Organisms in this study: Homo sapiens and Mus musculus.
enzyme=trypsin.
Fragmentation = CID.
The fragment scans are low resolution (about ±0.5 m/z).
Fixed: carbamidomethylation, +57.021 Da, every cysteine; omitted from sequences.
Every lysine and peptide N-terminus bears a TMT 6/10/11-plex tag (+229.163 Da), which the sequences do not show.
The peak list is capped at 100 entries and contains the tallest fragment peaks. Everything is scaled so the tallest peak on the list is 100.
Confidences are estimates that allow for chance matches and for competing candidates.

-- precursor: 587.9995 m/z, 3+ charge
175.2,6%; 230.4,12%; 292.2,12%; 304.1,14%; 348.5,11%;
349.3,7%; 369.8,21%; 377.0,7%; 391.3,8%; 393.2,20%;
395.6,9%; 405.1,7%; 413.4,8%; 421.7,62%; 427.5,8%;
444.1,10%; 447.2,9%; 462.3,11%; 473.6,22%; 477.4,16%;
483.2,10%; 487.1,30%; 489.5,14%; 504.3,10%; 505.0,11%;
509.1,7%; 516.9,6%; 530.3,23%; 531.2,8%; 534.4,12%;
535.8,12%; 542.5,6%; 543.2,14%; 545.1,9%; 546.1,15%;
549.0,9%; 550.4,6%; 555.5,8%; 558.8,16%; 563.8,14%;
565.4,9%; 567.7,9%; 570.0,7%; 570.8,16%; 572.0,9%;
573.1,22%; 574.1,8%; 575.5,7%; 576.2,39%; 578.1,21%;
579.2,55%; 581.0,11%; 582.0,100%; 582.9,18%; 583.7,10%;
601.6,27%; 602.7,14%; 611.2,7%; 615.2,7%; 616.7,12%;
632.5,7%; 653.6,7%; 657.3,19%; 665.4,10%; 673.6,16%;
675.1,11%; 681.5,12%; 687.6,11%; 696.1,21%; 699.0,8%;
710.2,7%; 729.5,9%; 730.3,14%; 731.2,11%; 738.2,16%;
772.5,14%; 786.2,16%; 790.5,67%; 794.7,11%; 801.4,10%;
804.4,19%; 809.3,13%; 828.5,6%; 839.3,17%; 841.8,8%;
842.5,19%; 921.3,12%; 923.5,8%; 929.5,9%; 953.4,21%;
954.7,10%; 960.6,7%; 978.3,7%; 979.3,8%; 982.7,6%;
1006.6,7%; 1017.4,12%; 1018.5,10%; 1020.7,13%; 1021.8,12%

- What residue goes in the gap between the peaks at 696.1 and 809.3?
  Spacing 113.2 -> leucine or isoleucine (L/I), residue mass 113.1.

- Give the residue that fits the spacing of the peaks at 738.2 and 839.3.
  Observed 101.1, residue mass 101.0, matched to threonine (T).

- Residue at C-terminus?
  It is arginine (R).

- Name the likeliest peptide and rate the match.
  HSELINTHAELLR (confidence 0.99)

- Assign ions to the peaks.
  175.2 = y1 +R; 530.3 = y4 +ELL; 738.2 = y6 +HA; 369.8 = y6^2; 839.3 = y7 +T; 953.4 = y8 +N; 477.4 = y8^2; 696.1 = b4; 809.3 = b5 +I; 405.1 = b5^2; 923.5 = b6 +N; 462.3 = b6^2; 616.7 = b9^2 +THA; 681.5 = b10^2 +E; 582.0 = p-18^3; 531.2 = y4 M+1

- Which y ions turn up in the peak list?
  y1, y4, y6, y7 and y8.

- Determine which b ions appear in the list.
  b4, b5, b6, b9 and b10.